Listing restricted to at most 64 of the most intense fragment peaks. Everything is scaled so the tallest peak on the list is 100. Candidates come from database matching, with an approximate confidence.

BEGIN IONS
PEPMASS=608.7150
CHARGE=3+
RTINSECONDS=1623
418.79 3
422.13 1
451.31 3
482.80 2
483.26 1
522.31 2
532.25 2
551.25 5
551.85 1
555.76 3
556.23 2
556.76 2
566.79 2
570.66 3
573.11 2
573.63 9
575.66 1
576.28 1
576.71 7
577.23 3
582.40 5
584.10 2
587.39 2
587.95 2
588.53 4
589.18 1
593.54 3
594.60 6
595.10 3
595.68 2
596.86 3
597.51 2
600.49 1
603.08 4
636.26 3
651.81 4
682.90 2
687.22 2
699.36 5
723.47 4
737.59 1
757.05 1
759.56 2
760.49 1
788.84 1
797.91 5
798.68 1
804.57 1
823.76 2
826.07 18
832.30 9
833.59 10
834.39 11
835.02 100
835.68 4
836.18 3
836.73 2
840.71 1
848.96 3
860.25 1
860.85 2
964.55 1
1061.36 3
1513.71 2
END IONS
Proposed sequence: [TMTpro]-K[TMTpro]VQHSNAK[TMTpro]
P(correct): 90%
Elemental formula: C62[13C]21H141N17[15N]6O21 | Theoretical neutral mass: 1823.1199 Da | Mass error: +1.8 ppm | Share of listed intensity explained: 9% | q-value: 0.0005 | Measured neutral mass: 1823.123 Da | Order taken from the database: K1-V2, Q3-H4
Peaks accounted for: y1+ (451.31), y3+ (636.26), y4+ (723.47), b2++ (418.79), b4++ (551.25), b5++ (595.10), b6++ (651.81)

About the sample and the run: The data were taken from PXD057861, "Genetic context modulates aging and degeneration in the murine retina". Organism(s): Mus musculus. Sample conditions: material: retina; mixed conditions: nine mouse strains at 4, 12 and 18 months, both sexes, plus pooled carrier channel. The proteins had been digested by trypsin. The fragmentation method was CID, and the measurements were made on Orbitrap Eclipse. MS2 resolution: low (0.5 m/z tolerance).